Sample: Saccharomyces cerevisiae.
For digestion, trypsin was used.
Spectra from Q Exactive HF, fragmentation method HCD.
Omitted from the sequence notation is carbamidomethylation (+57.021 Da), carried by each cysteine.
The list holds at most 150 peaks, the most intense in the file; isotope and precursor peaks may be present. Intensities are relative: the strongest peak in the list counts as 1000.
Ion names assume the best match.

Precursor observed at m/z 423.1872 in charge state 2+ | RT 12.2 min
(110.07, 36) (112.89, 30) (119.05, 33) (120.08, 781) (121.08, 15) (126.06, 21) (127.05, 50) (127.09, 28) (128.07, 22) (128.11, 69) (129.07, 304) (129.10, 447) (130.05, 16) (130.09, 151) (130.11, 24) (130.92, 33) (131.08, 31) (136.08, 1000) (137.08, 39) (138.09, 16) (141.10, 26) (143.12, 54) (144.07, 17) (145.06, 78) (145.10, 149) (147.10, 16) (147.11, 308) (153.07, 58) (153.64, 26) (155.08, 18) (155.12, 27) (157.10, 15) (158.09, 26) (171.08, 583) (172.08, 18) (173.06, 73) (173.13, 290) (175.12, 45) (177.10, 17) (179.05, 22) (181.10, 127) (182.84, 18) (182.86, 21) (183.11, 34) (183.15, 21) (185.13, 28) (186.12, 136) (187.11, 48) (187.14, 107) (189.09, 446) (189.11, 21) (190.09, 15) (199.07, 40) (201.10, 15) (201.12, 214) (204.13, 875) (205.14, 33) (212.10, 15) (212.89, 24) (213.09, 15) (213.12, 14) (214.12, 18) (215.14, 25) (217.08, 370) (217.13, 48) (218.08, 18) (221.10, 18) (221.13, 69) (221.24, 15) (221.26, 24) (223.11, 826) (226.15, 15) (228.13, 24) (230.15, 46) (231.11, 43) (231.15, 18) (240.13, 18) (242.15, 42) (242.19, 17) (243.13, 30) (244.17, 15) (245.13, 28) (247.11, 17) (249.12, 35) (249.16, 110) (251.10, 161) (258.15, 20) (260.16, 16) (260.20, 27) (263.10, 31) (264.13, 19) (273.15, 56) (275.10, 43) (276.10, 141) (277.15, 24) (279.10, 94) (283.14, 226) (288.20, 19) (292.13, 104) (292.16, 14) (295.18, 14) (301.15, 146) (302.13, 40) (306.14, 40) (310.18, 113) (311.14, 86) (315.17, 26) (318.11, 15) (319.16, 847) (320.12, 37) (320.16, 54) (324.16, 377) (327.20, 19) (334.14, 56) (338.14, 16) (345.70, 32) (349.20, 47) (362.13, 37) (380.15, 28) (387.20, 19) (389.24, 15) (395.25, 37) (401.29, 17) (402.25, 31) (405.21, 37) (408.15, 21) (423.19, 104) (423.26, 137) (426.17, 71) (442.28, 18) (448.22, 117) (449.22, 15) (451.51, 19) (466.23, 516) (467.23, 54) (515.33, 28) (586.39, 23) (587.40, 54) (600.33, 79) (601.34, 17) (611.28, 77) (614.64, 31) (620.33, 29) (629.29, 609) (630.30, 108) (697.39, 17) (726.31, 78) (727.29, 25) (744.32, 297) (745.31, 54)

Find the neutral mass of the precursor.
844.360 Da, obtained as 2 × (m/z − 1.00728).

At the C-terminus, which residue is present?
K, lysine.

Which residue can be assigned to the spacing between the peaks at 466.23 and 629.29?
A difference of 163.06 is observed; it matches tyrosine (Y), residue mass 163.06.

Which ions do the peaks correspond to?
147.11 (y1 +K), 204.13 (y2 +G), 319.16 (y3 +D), 466.23 (y4 +F), 629.29 (y5 +Y), 217.08 (b2 +ES), 380.15 (b3 +Y), 129.10 (y1-H2O), 130.09 (y1-NH3), 186.12 (y2-H2O), 187.11 (y2-NH3), 301.15 (y3-H2O), 302.13 (y3-NH3), 448.22 (y4-H2O), 611.28 (y5-H2O), 306.14 (y5-H2O²⁺), 199.07 (b2-H2O), 362.13 (b3-H2O), 189.09 (a2), 145.06 (internal DG-CO), 173.06 (internal DG), 223.11 (internal SY-CO), 251.10 (internal SY), 263.10 (internal FD), 283.14 (internal YF-CO), 311.14 (internal YF), 320.12 (internal FDG), 426.17 (internal YFD), 120.08 (immonium F), 136.08 (immonium Y), 121.08 (immonium F M+1), 130.11 (y1-H2O M+1), 137.08 (immonium Y M+1), 190.09 (a2 M+1), 205.14 (y2 M+1), 218.08 (b2 M+1), 320.16 (y3 M+1), 467.23 (y4 M+1), 630.30 (y5 M+1)

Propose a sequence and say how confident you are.
ESYFDGK
Assignment confidence: 0.98
Alternatives: nothing close

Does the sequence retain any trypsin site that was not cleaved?
Zero missed sites.

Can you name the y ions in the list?
y1, y2, y3, y4 and y5.